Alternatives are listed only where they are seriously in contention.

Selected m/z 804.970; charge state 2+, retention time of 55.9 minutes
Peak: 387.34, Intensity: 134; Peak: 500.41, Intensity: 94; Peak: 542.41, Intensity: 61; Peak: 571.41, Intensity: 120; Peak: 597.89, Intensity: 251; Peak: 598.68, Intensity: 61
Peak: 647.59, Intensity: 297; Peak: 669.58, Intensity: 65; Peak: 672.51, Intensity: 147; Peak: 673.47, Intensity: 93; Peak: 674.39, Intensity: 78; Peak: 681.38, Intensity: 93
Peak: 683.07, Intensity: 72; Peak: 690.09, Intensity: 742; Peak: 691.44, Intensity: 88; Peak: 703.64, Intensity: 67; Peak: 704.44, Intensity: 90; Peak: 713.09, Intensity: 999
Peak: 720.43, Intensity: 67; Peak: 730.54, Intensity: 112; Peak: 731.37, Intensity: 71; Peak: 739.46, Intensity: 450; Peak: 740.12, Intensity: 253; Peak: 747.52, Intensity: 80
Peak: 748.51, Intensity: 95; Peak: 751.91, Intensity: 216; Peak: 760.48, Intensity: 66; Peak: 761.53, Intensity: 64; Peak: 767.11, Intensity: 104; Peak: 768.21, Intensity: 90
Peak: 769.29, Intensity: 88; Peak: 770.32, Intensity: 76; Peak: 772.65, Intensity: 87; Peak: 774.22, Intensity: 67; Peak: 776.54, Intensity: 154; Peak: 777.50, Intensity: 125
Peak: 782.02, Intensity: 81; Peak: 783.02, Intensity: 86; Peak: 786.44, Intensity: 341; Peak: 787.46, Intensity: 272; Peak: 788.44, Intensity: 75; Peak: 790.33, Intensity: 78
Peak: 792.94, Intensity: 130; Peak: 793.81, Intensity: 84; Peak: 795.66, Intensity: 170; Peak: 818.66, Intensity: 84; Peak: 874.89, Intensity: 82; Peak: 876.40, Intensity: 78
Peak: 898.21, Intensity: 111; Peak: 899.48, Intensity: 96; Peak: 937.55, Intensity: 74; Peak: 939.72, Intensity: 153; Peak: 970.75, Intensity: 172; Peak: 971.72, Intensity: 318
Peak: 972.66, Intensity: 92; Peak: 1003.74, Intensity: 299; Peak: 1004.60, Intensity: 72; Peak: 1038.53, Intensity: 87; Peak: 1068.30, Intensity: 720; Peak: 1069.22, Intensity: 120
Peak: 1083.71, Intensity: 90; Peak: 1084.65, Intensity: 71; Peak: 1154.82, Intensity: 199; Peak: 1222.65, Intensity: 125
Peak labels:
- y3 +RVL, 387.34
- y4 +L, 500.41
- y5 +A, 571.41
- y6 +T, 672.51
- y8 +NL, 899.48
- y9 +A, 970.75
- y10 +L, 1083.71
- y10 2+, 542.41
- y13 2+ +PED, 713.09
- y14 2+ +A, 748.51
- b9, 937.55
- b10 +T, 1038.53
- b12 +AL, 1222.65
- b13 2+ +R, 690.09
- b14 2+ or y14-H2O 2+, 739.46
- y10 13C, 1084.65
Candidate: LAPEDLANLTALRVL
Conf.: 0.98
Modifications: none | Explained intensity: 35% | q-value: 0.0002 | Neutral mass: 1607.925 Da | Order not fixed by the main ion series: P3-D5, N8-L9, V14-L15

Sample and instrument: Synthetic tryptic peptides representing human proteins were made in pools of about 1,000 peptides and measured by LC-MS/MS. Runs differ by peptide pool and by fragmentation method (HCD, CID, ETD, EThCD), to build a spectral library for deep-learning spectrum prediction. Instrument: Orbitrap Fusion ETD, CID. Low-resolution MS/MS; allow 0.5 m/z on fragment masses. The peptides are synthetic standards.